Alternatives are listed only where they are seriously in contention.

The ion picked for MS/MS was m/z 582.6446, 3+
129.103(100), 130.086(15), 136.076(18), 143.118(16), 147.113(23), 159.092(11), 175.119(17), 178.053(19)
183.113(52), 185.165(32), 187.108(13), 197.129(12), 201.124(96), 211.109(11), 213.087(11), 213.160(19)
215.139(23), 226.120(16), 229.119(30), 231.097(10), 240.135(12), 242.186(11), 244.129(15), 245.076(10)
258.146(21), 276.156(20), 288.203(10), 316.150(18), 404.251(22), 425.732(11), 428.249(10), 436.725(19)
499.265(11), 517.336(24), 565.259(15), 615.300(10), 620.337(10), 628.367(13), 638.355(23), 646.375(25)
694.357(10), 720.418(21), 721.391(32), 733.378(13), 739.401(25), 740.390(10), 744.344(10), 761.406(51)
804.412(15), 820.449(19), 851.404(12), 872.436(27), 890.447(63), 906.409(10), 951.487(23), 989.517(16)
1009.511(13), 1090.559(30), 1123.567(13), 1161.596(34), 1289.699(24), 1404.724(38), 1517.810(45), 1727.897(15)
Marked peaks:
| m/z | ion |
|---|---|
| 129.103 | y1-H2O |
| 130.086 | y1-NH3 |
| 147.113 | y1 |
| 185.165 | VI-CO internal |
| 201.124 | a2 |
| 211.109 | b2-H2O |
| 213.160 | VI internal |
| 229.119 | b2 |
| 242.186 | LK internal |
| 244.129 | DK internal |
| 245.076 | ED internal |
| 258.146 | y2-H2O |
| 276.156 | y2 |
| 404.251 | y3 |
| 428.249 | IDKA internal |
| 436.725 | y7-H2O 2+ |
| 517.336 | y4 |
| 615.300 | b11 2+ |
| 628.367 | y5-H2O |
| 638.355 | b6-H2O |
| 646.375 | y5 |
| 694.357 | y12-NH3 2+ |
| 739.401 | b7-H2O |
| 740.390 | b7-NH3 |
| 761.406 | y6 |
| 872.436 | y7-H2O |
| 890.447 | y7 |
| 989.517 | y8 |
| 1090.559 | y9 |
| 1161.596 | y10 |
| 1289.699 | y11 |
| 1404.724 | y12 |
| 1517.810 | y13 |
Candidates, best first:
  EVIDKATVEDELKEK (confidence 99%)
Modifications: none | Bonds covered: 13 of 14 | Observed mass: 1744.912 Da | Order taken from the database: E1-V2

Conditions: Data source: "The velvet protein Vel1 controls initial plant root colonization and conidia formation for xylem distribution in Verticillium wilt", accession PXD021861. The biological source of the sample is Verticillium dahliae JR2. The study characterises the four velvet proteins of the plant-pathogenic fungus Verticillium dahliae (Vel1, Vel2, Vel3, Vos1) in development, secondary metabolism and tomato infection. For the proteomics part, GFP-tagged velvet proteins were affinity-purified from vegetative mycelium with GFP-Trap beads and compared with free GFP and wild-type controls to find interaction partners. Experimental condition: strain: JR2; material: mycelium; medium: potato dextrose medium; time: 72 h growth; extract: GFP-Trap affinity pull-down. Digestion of the proteins employed trypsin. What were the spectra measured on? Q Exactive HF. Charge deconvolution was applied to those fragments whose charge was readable.